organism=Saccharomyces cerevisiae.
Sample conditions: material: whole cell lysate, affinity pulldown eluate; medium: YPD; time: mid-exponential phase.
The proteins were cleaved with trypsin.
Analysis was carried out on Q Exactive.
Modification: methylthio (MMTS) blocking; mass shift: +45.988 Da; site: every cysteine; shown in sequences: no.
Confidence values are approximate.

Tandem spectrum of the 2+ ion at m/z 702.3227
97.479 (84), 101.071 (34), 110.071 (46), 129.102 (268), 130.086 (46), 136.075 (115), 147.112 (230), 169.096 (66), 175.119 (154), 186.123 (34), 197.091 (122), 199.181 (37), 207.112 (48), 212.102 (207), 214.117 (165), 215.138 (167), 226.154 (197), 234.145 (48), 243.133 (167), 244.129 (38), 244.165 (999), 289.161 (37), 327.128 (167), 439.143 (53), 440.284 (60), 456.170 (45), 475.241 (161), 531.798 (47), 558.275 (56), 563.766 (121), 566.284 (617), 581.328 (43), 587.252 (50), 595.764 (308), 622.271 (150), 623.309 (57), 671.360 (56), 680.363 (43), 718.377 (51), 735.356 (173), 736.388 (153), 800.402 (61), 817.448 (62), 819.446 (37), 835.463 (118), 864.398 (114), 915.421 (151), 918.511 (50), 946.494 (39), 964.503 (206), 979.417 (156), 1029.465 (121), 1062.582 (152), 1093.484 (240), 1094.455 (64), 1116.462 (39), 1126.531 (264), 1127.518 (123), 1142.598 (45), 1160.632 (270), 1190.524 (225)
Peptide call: VNPNDELM[Oxidation]WNR
ID confidence: confident
Modifications: oxidation on M8 | Chemical formula: C59H90N18O20S | Precursor mass error: +0.6 ppm | Matched intensity: 35% | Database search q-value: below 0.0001 | Protein match: Peroxisomal targeting signal receptor (PEX5, P35056) | Neutral mass: 1402.631 Da | Order not shown by the fragments: V1-N2
Peaks accounted for:
y1: 175.119
a2: 186.123
b2-NH3: 197.091
b2: 214.117
y2: 289.161
int. PND: 327.128
int. PNDE: 456.170
y3: 475.241
y4-CH4SO: 558.275
y9-CH4SO 2+: 563.766
y9-NH3 2+: 587.252
y9 2+: 595.764
y4: 622.271
y5-CH4SO: 671.360
y5: 735.356
y6-CH4SO: 800.402
y6: 864.398
y7-CH4SO: 915.421
y7: 979.417
y8-CH4SO: 1029.465
y8: 1093.484
y9: 1190.524